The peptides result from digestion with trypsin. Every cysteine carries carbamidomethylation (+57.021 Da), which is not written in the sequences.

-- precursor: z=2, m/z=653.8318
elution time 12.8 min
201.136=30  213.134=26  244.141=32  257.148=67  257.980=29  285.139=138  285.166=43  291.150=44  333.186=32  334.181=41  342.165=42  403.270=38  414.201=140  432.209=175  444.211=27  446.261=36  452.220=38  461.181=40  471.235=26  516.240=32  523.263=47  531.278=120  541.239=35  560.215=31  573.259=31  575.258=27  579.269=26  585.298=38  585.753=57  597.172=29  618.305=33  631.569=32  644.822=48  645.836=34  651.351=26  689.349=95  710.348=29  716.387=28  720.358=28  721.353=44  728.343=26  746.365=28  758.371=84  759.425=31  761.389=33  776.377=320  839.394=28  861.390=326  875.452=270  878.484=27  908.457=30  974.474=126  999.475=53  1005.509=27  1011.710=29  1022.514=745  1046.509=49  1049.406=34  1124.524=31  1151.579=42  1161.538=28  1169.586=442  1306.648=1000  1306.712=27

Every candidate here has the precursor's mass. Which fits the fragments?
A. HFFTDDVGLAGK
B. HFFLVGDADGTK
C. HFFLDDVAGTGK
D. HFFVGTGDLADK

D. Matching the b and y ions to the spectrum gives 6 for A, 6 for B, 6 for C and 15 for D.

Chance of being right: 99%
Annotation:
446.261  y4
618.305  y6
776.377  y8
875.452  y9
1022.514  y10
1169.586  y11
585.298  y11++
285.139  b2
432.209  b3
531.278  b4
689.349  b6
746.365  b7
861.390  b8
974.474  b9
523.263  b10++
758.371  y8-H2O
1005.509  y10-NH3
1151.579  y11-H2O
728.343  b7-H2O
644.822  precursor-H2O++
1306.648  precursor